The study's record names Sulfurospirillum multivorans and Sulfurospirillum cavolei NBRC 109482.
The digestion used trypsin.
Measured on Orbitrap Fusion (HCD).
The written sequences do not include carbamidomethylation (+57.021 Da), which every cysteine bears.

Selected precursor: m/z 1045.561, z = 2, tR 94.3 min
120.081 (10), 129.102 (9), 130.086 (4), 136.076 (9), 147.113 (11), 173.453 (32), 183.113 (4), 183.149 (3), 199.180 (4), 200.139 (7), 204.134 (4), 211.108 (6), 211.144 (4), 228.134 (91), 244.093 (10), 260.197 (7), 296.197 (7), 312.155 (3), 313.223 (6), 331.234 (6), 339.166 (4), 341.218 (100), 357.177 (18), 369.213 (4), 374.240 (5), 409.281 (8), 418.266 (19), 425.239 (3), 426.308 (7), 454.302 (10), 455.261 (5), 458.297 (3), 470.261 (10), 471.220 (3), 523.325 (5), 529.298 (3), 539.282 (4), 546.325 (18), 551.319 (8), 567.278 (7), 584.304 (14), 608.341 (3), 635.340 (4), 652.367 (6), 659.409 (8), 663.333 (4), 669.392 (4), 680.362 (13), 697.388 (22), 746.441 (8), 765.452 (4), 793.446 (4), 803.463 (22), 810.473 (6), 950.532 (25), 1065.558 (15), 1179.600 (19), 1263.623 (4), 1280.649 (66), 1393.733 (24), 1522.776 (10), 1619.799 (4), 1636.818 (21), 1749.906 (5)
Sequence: INLINEITNDFGSIQSALK
Assignment confidence: high
Mods: none
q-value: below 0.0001
Source protein: DUF86 domain-containing protein (SMUL_2121, A0AA86DZZ7)
Location: 17-35
Residues the ladder does not order: I1-N2
Annotation: 120.081 = imm. F; 129.102 = y(1)-H2O; 130.086 = y(1)-NH3; 147.113 = y(1); 200.139 = a(2); 211.108 = b(2)-NH3; 228.134 = b(2); 244.093 = NE internal; 260.197 = y(2); 313.223 = a(3); 331.234 = y(3); 339.166 = INE-H2O internal; 341.218 = b(3); 357.177 = INE internal; 418.266 = y(4); 426.308 = a(4); 454.302 = b(4); 455.261 = NLIN internal; 470.261 = LINE internal; 529.298 = y(5)-NH3; 546.325 = y(5); 551.319 = b(5)-NH3; 659.409 = y(6); 669.392 = a(6); 680.362 = b(6)-NH3; 697.388 = b(6); 746.441 = y(7); 793.446 = b(7)-NH3; 803.463 = y(8); 810.473 = b(7); 950.532 = y(9); 1065.558 = y(10); 1179.600 = y(11); 1263.623 = y(12)-NH3; 1280.649 = y(12); 1393.733 = y(13); 1522.776 = y(14); 1619.799 = y(15)-NH3; 1636.818 = y(15); 1749.906 = y(16)